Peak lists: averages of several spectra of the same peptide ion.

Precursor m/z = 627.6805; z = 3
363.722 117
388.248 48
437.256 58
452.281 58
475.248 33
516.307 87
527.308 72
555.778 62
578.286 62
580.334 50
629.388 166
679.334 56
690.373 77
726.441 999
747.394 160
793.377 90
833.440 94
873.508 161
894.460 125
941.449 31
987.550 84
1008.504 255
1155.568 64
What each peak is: 388.248: y3, 516.307: y4, 629.388: y5, 726.441: y6, 363.722: y6++, 873.508: y7, 437.256: y7++, 987.550: y8, 833.440: y14++, 527.308: b5, 690.373: b6, 747.394: b7, 894.460: b8, 1008.504: b9, 1155.568: b10, 578.286: b10++, 452.281: int(PLQI), 475.248: int(PTLY), 580.334: int(PLQIQ), 679.334: int(PTLYGF)
Interpretation: SKPTLYGFNFPLQIQK - 0.99
Elemental formula: C90H137N21O23; Backbone bonds with an ion: 10 of 15; Order not shown by the fragments: S1-K2, P3-L5, I14-K16

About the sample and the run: The sample is from Zea mays. The fragmentation method was CID.